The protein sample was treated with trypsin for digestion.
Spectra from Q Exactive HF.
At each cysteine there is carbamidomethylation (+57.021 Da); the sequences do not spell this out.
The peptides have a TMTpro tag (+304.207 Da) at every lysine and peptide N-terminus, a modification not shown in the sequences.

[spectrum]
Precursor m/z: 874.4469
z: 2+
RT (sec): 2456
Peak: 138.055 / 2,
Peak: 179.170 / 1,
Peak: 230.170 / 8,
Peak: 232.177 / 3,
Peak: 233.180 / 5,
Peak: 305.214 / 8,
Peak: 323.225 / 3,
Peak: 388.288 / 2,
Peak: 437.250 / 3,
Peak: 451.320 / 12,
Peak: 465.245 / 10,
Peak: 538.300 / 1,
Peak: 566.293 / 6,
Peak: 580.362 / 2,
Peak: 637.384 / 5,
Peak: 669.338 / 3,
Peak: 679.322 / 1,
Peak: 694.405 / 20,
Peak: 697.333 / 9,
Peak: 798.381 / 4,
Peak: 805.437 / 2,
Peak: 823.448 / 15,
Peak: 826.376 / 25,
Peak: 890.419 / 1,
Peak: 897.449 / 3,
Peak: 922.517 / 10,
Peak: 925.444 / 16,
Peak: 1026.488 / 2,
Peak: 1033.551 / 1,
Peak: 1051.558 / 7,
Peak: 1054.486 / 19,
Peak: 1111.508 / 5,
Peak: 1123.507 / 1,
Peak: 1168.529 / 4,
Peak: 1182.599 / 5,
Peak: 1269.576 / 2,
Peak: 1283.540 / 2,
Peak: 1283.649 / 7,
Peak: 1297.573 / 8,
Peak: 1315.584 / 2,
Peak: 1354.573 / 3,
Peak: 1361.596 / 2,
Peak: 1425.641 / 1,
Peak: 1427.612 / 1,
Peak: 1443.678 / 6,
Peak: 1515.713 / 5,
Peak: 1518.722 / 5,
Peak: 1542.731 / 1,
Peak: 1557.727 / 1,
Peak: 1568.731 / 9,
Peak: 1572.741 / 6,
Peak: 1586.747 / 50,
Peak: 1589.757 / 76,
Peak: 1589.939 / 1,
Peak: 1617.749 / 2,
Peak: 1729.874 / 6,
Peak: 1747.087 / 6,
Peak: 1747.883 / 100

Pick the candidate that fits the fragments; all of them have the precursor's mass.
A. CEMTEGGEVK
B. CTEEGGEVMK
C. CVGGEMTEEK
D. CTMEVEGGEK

Pick D, CTMEVEGGEK. Matched b and y ions per candidate: 6 for A, 6 for B, 6 for C and 18 for D.

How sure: 99%
Explained peaks: 1747.88 parent+ | 826.38 b4+ | 694.41 y4+ | 1054.49 b6+ | 925.44 b5+ | 823.45 y5+ | 451.32 y1+ | 465.25 b1+ | 922.52 y6+ | 697.33 b3+ | 1297.57 b9+ | 305.21 tag ion | 1051.56 y7+ | 1283.65 y9+ | 566.29 b2+ | 637.38 y3+ | 1111.51 b7+ | 1182.60 y8+ | 798.38 a4+ | 1168.53 b8+ | 897.45 a5+ | 669.34 a3+ | 437.25 a1+ | 805.44 y5-H2O+ | 580.36 y2+ | 1026.49 a6+ | 1269.58 a9+ | 538.30 a2+ | 1033.55 y7-H2O+ | 679.32 b3-H2O+